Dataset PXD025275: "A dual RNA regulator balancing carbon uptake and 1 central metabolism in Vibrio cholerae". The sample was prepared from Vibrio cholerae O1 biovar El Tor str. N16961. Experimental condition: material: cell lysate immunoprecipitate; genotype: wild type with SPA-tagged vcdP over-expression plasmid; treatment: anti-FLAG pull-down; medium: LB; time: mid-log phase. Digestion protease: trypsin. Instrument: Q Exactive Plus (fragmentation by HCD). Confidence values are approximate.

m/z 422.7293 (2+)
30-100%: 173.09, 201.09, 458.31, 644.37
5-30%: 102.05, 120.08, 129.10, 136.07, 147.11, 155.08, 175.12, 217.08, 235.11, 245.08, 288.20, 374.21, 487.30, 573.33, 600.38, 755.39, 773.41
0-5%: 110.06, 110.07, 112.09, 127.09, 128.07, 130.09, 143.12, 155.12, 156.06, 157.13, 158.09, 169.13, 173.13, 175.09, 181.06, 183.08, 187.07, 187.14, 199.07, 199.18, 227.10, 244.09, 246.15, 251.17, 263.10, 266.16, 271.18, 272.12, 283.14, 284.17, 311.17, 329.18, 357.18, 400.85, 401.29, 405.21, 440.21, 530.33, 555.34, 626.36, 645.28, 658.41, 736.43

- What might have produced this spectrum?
  AEADGILR
Certainty: firm

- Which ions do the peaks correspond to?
  immonium E	102.05
immonium R-NH3	112.09
y1-NH3	158.09
a2	173.09
y1	175.12
b2-H2O	183.08
int. AD	187.07
b2	201.09
int. ADG	244.09
y2-NH3	271.18
b3	272.12
y2	288.20
int. ADGI	357.18
y3	401.29
y4	458.31
y5	573.33
y6-H2O	626.36
y6	644.37
y7-H2O	755.39
y7	773.41